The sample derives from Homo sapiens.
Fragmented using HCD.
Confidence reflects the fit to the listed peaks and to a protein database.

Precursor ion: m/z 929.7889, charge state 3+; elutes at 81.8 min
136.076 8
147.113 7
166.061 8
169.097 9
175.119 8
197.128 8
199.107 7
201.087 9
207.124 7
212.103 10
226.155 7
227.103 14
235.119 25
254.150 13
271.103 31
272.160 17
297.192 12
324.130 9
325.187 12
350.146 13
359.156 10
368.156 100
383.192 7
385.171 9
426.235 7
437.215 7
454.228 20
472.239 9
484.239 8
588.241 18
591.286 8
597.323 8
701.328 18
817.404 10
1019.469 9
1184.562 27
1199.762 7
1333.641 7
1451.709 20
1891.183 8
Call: LGTAEIEDAIADHPAVPESAVIGYPHD
Chance of being right: 90%
Runners-up: nothing close
Modifications: none | Formula: C123H187N31O43 | Explained intensity: 79% | Bond coverage: 8 of 26 | Protein match: Acetyl-coenzyme A synthetase 2-like, mitochondrial (ACSS1, Q9NUB1) | Protein positions: 560-586 | Order taken from the database: L1-T3, A4-E5, I6-H13, P14-V16, P17-V21, G23-Y24, H26-D27
Peaks accounted for: immonium Y 136.076, internal PA 169.097, internal VP 197.128, internal PE-CO 199.107, internal AE 201.087, internal HP-CO 207.124, internal PE 227.103, internal HP 235.119, b3-H2O 254.150, y2 271.103, b3 272.160, internal ADH 324.130, b4-H2O 325.187, y3-H2O 350.146, internal GTAE 359.156, y3 368.156, internal PESA 385.171, internal IADH 437.215, b5-H2O 454.228, b5 472.239, internal PESAV 484.239, y5 588.241, internal PESAVI 597.323, y6 701.328, y11 1184.562, y14 1451.709